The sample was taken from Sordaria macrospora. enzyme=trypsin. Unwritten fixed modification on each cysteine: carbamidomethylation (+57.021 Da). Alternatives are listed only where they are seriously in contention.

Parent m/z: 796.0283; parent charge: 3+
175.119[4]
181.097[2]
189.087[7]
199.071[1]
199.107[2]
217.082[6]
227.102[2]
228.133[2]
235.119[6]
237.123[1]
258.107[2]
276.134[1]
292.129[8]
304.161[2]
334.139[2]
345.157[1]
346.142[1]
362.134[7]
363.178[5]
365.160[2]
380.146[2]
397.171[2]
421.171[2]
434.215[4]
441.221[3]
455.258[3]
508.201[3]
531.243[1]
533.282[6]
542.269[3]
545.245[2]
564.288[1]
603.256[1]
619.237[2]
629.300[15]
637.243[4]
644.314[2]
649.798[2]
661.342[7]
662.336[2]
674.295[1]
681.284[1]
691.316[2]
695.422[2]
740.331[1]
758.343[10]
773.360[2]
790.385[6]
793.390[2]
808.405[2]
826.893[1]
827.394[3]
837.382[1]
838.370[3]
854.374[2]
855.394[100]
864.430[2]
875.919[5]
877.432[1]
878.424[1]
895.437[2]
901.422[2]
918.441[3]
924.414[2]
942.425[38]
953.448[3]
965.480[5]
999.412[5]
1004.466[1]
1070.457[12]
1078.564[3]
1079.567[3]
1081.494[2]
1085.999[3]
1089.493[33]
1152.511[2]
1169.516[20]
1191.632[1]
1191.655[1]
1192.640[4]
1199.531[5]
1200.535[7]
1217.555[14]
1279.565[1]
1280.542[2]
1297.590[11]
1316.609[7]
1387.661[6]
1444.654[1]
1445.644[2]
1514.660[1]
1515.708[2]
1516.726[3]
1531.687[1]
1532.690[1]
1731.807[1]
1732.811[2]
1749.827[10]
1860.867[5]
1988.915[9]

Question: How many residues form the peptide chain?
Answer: Length: 20 residues.

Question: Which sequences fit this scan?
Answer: DTYQEPHQAVQFSPESTHER - firm

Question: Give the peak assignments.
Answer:
175.119 → y1
189.087 → a2
199.071 → b2-H2O
199.107 → int(EP-CO)
217.082 → b2
227.102 → int(EP)
228.133 → int(VQ)
235.119 → int(PH)
258.107 → int(QE)
276.134 → int(QF)
292.129 → int(YQ)
304.161 → y2
362.134 → b3-H2O
363.178 → int(PHQ)
380.146 → b3
421.171 → int(YQE)
434.215 → int(PHQA)
441.221 → y3
508.201 → b4
533.282 → int(PHQAV)
542.269 → y4
545.245 → y9++
619.237 → b5-H2O
629.300 → y5
637.243 → b5
649.798 → y11-H2O++
661.342 → int(PHQAVQ)
681.284 → int(PESTHE)
740.331 → y6-H2O
758.343 → y6
826.893 → y14++
837.382 → y7-H2O
838.370 → y7-NH3
855.394 → y7
924.414 → y8-H2O
942.425 → y8
999.412 → b8
1070.457 → b9
1089.493 → y9
1152.511 → b10-NH3
1169.516 → b10
1199.531 → y10-H2O
1200.535 → y10-NH3
1217.555 → y10
1279.565 → b11-H2O
1280.542 → b11-NH3
1297.590 → b11
1316.609 → y11
1387.661 → y12
1444.654 → b12
1514.660 → b13-NH3
1515.708 → y13
1531.687 → b13
1532.690 → b13 13C
1731.807 → y15-H2O
1732.811 → y15-NH3
1749.827 → y15
1860.867 → y16-H2O
1988.915 → y17-H2O

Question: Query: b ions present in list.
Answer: b2, b3, b4, b5, b8, b9, b10, b11, b12 and b13.

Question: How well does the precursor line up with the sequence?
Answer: Theory gives m/z 796.0280; the error is then +0.4 ppm.

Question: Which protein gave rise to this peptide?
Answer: HECT-type E3 ubiquitin transferase (SMACR_06263, A0A8S8ZDN5), residues 2706 to 2725.

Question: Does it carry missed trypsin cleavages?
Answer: Count: 0.